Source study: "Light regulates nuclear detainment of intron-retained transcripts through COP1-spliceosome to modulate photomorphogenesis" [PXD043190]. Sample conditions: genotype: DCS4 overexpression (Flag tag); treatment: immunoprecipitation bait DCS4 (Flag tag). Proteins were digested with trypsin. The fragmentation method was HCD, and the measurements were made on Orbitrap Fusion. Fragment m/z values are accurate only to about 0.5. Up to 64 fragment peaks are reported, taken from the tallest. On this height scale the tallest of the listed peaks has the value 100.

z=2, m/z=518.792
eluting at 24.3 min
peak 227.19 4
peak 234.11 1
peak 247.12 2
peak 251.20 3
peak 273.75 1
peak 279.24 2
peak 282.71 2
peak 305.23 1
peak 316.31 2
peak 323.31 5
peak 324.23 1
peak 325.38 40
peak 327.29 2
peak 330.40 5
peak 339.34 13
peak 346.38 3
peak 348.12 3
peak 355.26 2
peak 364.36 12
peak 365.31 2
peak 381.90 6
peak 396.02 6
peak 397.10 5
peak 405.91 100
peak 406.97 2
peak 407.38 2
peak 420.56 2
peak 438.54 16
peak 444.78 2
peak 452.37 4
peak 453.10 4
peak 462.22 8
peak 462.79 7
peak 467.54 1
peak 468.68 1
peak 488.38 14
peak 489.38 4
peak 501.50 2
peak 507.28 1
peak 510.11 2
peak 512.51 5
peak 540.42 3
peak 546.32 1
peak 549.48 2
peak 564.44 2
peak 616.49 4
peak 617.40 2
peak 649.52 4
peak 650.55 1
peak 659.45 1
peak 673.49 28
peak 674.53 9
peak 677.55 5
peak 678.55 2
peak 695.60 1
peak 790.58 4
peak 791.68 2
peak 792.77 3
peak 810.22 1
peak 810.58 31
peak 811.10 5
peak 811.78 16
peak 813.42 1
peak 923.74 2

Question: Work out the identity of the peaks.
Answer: 488.38 y5; 616.49 y6 +K; 673.49 y7 +G; 810.58 y8 +H; 405.91 y8^2+; 923.74 y9 +I; 462.22 y9^2+; 227.19 b2 +II; 364.36 b3 +H; 790.58 b8; 346.38 b3-18; 365.31 b3 isotope; 489.38 y5 isotope; 617.40 y6 isotope; 674.53 y7 isotope; 791.68 b8 isotope

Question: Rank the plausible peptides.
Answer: IIHGKPSGID [0.99]

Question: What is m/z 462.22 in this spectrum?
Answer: The annotation at m/z 462.22 is y9^2+, which stands for the last 9 residues (IHGKPSGID), charge 2+.